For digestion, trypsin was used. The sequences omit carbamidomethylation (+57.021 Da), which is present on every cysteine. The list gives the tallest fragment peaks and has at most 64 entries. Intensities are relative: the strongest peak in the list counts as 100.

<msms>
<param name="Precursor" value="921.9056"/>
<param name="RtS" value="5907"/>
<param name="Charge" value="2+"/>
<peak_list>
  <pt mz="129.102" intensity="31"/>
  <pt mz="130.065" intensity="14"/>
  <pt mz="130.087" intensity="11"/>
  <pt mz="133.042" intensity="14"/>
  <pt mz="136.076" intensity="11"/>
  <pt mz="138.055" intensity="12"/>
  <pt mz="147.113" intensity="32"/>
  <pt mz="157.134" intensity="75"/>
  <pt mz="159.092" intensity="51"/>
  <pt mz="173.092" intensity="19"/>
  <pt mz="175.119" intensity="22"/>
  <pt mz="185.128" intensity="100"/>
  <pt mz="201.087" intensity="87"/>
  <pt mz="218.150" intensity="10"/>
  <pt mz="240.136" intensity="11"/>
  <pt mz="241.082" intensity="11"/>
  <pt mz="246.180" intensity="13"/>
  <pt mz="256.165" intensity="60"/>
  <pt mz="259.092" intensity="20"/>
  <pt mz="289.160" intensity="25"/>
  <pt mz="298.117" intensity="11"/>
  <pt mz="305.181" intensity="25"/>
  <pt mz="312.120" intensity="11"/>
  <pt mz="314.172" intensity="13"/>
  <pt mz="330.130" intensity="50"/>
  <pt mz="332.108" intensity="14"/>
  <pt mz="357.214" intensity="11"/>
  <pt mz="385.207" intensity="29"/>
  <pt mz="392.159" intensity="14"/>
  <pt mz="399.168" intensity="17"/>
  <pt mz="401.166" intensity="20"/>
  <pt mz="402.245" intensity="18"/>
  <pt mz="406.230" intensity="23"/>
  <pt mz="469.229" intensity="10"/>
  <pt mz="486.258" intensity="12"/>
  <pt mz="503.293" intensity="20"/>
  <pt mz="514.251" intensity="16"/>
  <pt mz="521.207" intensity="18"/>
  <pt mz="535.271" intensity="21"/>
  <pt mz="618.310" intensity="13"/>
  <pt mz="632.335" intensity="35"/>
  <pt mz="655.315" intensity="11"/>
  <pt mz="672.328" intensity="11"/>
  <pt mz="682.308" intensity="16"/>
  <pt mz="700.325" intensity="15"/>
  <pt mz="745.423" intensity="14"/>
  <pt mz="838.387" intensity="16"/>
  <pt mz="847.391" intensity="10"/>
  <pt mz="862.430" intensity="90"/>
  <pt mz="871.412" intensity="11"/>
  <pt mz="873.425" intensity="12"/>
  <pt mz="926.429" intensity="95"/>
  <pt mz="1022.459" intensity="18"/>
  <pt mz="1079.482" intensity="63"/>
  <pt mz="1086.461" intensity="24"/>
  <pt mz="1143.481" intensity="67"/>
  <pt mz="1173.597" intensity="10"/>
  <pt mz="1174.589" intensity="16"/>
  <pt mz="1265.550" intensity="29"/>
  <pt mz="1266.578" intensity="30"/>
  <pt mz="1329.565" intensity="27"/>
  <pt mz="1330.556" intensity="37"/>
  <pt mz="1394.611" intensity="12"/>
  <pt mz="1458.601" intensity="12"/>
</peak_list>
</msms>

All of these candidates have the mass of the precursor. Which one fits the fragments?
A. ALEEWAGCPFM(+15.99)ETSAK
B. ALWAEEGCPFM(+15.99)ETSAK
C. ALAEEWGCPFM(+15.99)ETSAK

Candidate C: ALAEEWGCPFM(+15.99)ETSAK. Matched b and y ions by option: 12 for A, 11 for B and 16 for C.

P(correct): 0.99
Ion assignments: 129.10 [y1-H2O] | 130.09 [y1-NH3] | 133.04 [Imm-C(cam)] | 147.11 [y1] | 157.13 [a2] | 159.09 [Imm-W] | 173.09 [int(AE-CO)] | 185.13 [b2] | 201.09 [int(AE)] | 218.15 [y2] | 241.08 [int(EE-H2O)] | 256.17 [b3] | 259.09 [int(EE)] | 305.18 [y3] | 312.12 [int(AEE-H2O)] | 314.17 [int(LAE)] | 330.13 [int(AEE)] | 357.21 [a4] | 385.21 [b4] | 406.23 [y4] | 486.26 [a5] | 514.25 [b5] | 521.21 [int(PFM(+15.99)E)] | 535.27 [y5] | 618.31 [y6-CH4SO] | 682.31 [y6] | 700.33 [b6] | 862.43 [y8-CH4SO] | 926.43 [y8] | 1022.46 [y9-CH4SO] | 1079.48 [y10-CH4SO] | 1086.46 [y9] | 1143.48 [y10] | 1329.57 [y11] | 1394.61 [y12-CH4SO] | 1458.60 [y12]